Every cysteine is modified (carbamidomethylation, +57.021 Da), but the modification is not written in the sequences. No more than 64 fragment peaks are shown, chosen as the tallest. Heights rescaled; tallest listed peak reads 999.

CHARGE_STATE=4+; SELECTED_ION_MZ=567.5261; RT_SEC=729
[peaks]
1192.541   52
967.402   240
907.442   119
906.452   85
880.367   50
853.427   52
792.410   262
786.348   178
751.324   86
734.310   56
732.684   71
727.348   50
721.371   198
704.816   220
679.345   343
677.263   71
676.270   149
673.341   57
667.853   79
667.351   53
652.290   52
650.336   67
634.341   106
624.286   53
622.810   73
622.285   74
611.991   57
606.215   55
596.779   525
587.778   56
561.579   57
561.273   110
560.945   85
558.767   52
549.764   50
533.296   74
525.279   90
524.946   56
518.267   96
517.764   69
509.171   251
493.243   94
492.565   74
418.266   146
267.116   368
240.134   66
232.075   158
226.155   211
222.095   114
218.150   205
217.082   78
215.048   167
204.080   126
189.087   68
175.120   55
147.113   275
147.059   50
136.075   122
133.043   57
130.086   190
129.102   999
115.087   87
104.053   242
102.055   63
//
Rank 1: ACSN[Deamidated]KDEKGEKINASTDSLAK
Estimated confidence: 75%
Could also be: ACSNKDEKGEKIN[Deamidated]ASTDSLAK (confidence 15%)
From protein: A-kinase anchor protein 4 (AKAP4, Q5JQC9)
Neutral mass: 2266.075 Da
Fragment matches (top candidate): 147.113 = y1 | 218.150 = y2 | 418.266 = y4 | 533.296 = y5 | 634.341 = y6 | 721.371 = y7 | 792.410 = y8 | 906.452 = y9 | 667.351 = y13^2+ | 853.427 = y16^2+ | 611.991 = y17^3+ | 650.336 = y18^3+ | 679.345 = y19^3+ | 732.684 = y20^3+ | 549.764 = y20^4+ | 232.075 = b2 | 677.263 = b6 | 492.565 = b13^3+ | 129.102 = y1-H2O | 130.086 = y1-NH3 | 204.080 = a2 | 102.055 = immonium E | 133.043 = immonium C(cam) | 667.853 = y13^2+ 13C

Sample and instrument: Organism(s): Homo sapiens. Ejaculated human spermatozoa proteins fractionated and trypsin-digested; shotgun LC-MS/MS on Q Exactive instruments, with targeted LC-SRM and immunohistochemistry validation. Digest: trypsin. Fragmented by HCD.